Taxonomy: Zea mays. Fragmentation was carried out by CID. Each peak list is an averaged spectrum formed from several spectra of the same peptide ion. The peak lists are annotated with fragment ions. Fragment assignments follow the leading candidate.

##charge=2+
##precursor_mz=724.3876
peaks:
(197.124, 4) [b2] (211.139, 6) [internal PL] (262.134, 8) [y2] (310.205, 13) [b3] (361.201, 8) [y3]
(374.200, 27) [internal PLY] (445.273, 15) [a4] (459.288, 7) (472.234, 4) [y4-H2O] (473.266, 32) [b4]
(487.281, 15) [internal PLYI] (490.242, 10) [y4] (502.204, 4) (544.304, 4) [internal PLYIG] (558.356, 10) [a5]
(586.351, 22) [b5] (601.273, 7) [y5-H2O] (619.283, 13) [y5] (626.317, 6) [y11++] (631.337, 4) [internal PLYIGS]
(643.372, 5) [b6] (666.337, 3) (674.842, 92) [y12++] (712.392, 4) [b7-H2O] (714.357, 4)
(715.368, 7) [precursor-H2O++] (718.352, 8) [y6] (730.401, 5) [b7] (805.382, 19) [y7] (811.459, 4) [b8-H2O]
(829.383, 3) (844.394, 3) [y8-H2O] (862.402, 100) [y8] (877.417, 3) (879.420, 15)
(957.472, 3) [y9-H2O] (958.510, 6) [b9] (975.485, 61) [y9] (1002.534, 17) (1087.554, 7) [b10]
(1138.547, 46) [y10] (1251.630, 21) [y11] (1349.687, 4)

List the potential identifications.
VPLYIGSVEEVDK
How sure: 99%
Alternatives: none